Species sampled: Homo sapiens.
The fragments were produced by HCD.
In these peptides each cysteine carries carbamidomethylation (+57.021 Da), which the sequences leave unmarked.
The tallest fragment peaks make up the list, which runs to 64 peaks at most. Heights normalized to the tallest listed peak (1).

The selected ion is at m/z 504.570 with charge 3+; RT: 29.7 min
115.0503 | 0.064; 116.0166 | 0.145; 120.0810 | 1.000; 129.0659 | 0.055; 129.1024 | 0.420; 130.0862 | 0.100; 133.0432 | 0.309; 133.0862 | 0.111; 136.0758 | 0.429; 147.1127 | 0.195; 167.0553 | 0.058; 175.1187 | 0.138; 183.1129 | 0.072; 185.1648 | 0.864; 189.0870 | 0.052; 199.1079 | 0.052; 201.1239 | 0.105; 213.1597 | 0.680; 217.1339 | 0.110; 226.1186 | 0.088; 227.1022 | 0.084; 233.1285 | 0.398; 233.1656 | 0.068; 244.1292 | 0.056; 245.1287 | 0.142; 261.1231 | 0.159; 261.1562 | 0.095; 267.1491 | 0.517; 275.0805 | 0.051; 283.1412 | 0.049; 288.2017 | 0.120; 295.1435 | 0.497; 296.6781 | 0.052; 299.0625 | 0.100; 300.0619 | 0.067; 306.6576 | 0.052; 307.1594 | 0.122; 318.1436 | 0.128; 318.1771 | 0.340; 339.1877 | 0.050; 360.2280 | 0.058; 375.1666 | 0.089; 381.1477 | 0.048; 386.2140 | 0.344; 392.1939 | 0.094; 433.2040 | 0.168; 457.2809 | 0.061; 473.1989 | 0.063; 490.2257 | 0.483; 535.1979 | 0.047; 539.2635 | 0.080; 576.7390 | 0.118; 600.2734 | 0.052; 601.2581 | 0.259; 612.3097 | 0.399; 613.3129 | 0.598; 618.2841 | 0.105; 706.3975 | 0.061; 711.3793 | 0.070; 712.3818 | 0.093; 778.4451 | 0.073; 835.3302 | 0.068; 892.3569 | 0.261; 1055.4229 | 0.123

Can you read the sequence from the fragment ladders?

Precursor m/z = 504.570, charge = 3+, neutral mass = 1510.688 Da.

Series: y; read from: C-terminus; start: water plus a proton (19.018):
y1 147.1127: +128.0949 = K
y2 261.1562: +114.0435 = N
y3 318.1771: +57.0209 = G
y4 433.2040: +115.0269 = a gap consistent with D
y5 490.2257: +57.0217 = G
y6 618.2841: +128.0584 = Q
y8 835.3302: +217.0461 = a mass that would fit C(+57.02) + G
y9 892.3569: +57.0267 = G
y10 1055.4229: +163.0660 = Y
Subtract the last y ion from the whole peptide (MH+): 456.27 = residues not identified by this step

b-ion ladder, read starting at the N-terminus, from a single proton (1.007):
b2 213.1597: +212.1524 = a mass that would fit L/I + V
b3 360.2280: +147.0683 = F
b4 457.2809: +97.0529 = P

What the steps support is [212.1524]FPYG[217.0461]QG[115.0269]GNK; they leave the rest open.

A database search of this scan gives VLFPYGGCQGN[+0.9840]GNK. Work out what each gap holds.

212.1524 Da is VL, whose residues add up to 212.152.
217.0461 Da is GC[+57.0215], whose residues add up to 217.052.
115.0269 Da is N[+0.9840], whose residues add up to 115.027.
The peptide's calculated mass is 1510.687 Da.

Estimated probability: 0.99
Annotation: int(GG) at 115.0503; imm. F at 120.0810; y1-H2O at 129.1024; y1-NH3 at 130.0862; imm. C(cam) at 133.0432; imm. Y at 136.0758; y1 at 147.1127; a2 at 185.1648; b2 at 213.1597; int(FP-CO) at 217.1339; int(PY-CO) at 233.1285; y2-NH3 at 244.1292; int(FP) at 245.1287; int(PY) at 261.1231; y2 at 261.1562; int(GGC) at 275.0805; int(PYG) at 318.1436; y3 at 318.1771; b3 at 360.2280; int(PYGG) at 375.1666; y7-NH3++ at 381.1477; y4 at 433.2040; b4 at 457.2809; y5-NH3 at 473.1989; y5 at 490.2257; int(PYGGC) at 535.1979; y11++ at 576.7390; y6-NH3 at 601.2581; y6 at 618.2841; y8 at 835.3302; y9 at 892.3569; y10 at 1055.4229